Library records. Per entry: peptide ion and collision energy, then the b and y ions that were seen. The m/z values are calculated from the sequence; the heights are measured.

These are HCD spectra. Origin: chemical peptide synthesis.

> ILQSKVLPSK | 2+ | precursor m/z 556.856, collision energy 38
<peaks>
147.113: 246 (y1)
227.175: 227 (b2)
234.145: 254 (y2)
331.198: 999 (y3)
355.234: 88 (b3)
442.266: 32 (b4)
443.771: 42 (y8(2+))
444.282: 349 (y4)
500.314: 175 (y9(2+))
543.350: 132 (y5)
570.361: 48 (b5)
669.429: 200 (b6)
671.445: 98 (y6)
758.477: 423 (y7)
782.513: 64 (b7)
886.536: 293 (y8)
999.620: 92 (y9)
</peaks>

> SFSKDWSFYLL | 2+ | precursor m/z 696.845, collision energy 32
<peaks>
132.102: 241 (y1)
235.108: 237 (b2)
245.186: 904 (y2)
565.262: 213 (b5)
751.341: 440 (b6)
838.373: 263 (b7)
985.441: 999 (b8)
1148.505: 601 (b9)
</peaks>

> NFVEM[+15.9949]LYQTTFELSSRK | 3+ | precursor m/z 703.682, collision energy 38
<peaks>
147.113: 129 (y1)
262.119: 826 (b2)
295.685: 17 (y5(2+))
303.214: 67 (y2)
361.187: 478 (b3)
390.246: 180 (y3)
433.740: 16 (y7(2+))
477.278: 625 (y4)
484.264: 21 (y8(2+))
490.230: 95 (b4)
534.788: 27 (y9(2+))
590.362: 600 (y5)
598.817: 54 (y10(2+))
637.265: 69 (b5)
680.349: 115 (y11(2+))
719.405: 559 (y6)
736.891: 36 (y12(2+))
750.349: 81 (b6)
810.409: 56 (y13(2+))
866.473: 747 (y7)
924.464: 54 (y15(2+))
967.521: 663 (y8)
1068.568: 999 (y9)
1196.627: 638 (y10)
1359.690: 369 (y11)
1472.774: 119 (y12)
</peaks>